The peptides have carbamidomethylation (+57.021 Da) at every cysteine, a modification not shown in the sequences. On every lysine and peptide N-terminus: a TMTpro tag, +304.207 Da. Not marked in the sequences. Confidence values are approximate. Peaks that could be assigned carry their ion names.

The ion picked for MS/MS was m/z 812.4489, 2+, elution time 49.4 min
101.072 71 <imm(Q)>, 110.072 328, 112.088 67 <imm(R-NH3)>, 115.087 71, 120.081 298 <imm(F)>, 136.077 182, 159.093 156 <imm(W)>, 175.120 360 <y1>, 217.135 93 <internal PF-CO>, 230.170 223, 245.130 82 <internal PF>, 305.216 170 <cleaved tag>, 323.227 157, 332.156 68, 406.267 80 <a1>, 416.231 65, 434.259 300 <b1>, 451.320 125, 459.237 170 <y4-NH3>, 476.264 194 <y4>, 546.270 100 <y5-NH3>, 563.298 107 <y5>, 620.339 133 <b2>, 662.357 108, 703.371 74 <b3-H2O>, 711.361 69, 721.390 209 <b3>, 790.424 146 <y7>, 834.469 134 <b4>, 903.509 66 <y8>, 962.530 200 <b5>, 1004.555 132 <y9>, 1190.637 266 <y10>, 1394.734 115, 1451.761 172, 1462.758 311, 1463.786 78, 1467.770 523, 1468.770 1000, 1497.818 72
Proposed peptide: EWTLQVSPFGR (confidence 99%)
Molecular formula: C69[13C]7H115N17[15N]2O20; Precursor error: +5.6 ppm; Intensity explained: 50%; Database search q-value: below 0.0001; Protein's organism: Mus musculus; Measured neutral mass: 1622.883 Da

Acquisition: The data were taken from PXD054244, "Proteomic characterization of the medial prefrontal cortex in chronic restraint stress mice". Species: Mus musculus. Sample details: material: medial prefrontal cortex. Digestion enzyme: trypsin. Instrument of acquisition: Orbitrap Fusion Lumos.